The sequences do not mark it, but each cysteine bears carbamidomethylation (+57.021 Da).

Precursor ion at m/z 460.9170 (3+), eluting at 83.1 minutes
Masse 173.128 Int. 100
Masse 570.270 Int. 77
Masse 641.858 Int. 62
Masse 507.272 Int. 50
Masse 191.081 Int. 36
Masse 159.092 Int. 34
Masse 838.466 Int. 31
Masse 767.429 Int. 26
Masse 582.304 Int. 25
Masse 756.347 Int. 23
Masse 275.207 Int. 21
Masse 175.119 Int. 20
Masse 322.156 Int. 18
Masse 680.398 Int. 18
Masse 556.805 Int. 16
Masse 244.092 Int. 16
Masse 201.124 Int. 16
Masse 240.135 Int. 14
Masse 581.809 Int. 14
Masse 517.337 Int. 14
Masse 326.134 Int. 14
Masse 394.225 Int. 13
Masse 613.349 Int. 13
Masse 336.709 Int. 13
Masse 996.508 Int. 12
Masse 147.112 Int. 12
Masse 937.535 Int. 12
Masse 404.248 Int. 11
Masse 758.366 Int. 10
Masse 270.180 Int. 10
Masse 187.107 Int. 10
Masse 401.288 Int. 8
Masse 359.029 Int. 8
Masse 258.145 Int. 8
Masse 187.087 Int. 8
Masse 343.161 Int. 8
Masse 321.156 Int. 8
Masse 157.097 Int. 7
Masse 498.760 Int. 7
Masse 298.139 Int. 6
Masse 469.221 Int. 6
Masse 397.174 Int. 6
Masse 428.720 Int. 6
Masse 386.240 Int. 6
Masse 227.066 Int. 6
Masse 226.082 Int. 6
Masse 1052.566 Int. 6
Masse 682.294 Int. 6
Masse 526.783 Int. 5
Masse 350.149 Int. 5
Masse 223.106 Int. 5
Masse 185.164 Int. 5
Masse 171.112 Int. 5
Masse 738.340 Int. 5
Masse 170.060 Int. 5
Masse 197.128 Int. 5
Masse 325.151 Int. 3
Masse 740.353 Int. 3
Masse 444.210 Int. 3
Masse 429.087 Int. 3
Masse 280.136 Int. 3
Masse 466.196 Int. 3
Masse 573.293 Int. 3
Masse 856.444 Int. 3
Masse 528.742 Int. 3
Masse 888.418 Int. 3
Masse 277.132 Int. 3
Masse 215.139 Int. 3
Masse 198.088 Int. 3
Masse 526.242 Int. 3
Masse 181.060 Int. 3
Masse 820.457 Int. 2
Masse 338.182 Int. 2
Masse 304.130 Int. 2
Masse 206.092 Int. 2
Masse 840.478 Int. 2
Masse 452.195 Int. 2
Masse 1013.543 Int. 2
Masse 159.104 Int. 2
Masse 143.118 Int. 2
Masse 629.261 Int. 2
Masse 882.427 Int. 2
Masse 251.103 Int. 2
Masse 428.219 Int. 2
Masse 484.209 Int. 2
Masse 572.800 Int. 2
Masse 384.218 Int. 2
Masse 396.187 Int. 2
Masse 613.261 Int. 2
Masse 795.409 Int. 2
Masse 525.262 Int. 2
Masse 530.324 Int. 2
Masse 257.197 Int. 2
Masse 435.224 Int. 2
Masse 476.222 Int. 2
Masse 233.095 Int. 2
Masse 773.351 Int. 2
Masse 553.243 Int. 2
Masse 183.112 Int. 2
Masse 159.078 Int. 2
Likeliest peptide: TVQDVASYLEKK - 0.99
Modifications: none
Chemical formula: C61H101N15O21
Monoisotopic mass: 1379.7296 Da
Explained intensity: 35%
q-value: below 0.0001
From protein: Acyl carrier protein (acpP, Q6MLJ8)
Location: 64-75
Taxon: Bdellovibrio bacteriovorus
Residues the ladder does not order: T1-V2
Annotation: [(147.11, "y1"), (173.13, "a2"), (183.11, "b2-H2O"), (201.12, "b2"), (240.14, "int. VAS-H2O"), (257.20, "y2-H2O"), (258.15, "int. VAS"), (275.21, "y2"), (343.16, "int. VQD"), (384.22, "y6^2"), (386.24, "y3-H2O"), (404.25, "y3"), (435.22, "int. ASYL"), (444.21, "b4"), (517.34, "y4"), (525.26, "b5-H2O"), (526.78, "y9^2"), (581.81, "y10-H2O^2"), (582.30, "y10-NH3^2"), (680.40, "y5"), (767.43, "y6"), (820.46, "y7-H2O"), (838.47, "y7"), (937.54, "y8"), (1052.57, "y9")]

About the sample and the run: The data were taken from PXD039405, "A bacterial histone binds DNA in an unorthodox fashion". Enzyme: trypsin. Precursor fragmentation: HCD.